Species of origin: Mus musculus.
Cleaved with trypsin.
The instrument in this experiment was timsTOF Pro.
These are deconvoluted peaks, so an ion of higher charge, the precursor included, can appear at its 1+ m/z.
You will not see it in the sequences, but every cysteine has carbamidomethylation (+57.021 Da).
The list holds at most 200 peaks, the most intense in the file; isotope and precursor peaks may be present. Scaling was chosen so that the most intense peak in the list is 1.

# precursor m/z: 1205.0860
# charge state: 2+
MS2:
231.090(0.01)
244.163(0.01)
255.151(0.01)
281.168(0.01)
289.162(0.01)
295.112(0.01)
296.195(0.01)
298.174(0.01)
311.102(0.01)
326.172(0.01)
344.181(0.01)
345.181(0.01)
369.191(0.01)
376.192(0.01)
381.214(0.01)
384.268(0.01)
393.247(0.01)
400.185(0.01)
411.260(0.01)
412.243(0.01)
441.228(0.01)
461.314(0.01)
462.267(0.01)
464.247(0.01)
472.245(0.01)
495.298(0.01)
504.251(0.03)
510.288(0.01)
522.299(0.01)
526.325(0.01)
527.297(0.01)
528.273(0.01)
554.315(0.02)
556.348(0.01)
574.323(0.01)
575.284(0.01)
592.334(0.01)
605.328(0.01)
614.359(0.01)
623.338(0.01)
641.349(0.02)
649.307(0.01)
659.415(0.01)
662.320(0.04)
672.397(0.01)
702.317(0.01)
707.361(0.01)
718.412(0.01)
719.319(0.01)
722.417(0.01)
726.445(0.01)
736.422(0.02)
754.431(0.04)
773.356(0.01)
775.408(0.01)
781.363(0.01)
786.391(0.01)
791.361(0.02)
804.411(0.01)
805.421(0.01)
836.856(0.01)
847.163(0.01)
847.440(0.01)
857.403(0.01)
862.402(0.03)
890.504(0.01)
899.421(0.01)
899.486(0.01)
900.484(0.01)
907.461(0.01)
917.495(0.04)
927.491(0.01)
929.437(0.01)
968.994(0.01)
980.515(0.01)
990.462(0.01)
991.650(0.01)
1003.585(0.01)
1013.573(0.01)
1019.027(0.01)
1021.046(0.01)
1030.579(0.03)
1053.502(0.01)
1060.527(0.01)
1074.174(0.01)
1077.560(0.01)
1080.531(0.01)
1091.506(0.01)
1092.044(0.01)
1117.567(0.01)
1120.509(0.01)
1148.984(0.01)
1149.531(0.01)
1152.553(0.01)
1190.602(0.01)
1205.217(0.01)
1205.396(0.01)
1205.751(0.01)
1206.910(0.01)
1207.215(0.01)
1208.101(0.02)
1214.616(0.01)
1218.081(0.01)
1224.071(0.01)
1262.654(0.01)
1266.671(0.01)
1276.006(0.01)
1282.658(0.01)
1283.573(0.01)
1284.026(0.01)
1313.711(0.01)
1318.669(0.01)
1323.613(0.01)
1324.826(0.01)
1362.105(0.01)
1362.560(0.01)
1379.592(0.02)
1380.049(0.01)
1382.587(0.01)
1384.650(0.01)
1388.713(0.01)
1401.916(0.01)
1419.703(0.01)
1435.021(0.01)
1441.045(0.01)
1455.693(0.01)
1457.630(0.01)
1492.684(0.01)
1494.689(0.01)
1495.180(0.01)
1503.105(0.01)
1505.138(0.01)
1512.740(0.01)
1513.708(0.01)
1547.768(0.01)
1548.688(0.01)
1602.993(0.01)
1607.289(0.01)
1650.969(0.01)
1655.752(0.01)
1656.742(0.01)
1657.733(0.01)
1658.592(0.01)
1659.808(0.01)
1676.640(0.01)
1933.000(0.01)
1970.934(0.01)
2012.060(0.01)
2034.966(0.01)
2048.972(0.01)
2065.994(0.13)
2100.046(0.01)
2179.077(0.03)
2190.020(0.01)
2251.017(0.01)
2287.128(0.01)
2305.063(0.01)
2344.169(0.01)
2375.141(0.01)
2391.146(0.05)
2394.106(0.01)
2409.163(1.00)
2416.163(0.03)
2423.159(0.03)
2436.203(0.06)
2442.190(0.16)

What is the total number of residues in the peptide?
22 amino acid residues.

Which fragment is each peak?
parent: 2409.163
y19: 2065.994
y6: 662.320
b7: 754.431
b8: 917.495
y20: 2179.077
y8: 862.402
y4: 504.251
b9: 1030.579
b7-H2O: 736.422
y7: 791.361
y13: 1379.592
b6: 641.349
b5: 554.315
y9: 990.462
y10: 1091.506
y5: 575.284
b10: 1190.602
b6-H2O: 623.338
y19-NH3: 2048.972
y3: 376.192
a5: 526.325
y2: 289.162
b4: 441.228
int(LPLS): 411.260
y15: 1655.752
b8-H2O: 899.486
b3-H2O: 326.172
int(PLSLY): 574.323
y7-H2O: 773.356
y15 iso1: 1656.742
b13: 1419.703
b12: 1318.669
y14: 1492.684
y13-NH3: 1362.560
b3: 344.181
b14: 1547.768
int(PLS): 298.174
y15 iso2: 1657.733

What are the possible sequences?
TELPLSLYLCAGTQAESAQSNR, probability 99%

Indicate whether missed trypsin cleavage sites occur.
It has none.

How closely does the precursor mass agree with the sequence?
Error in ppm: -2.8 (calculated m/z 1205.0894).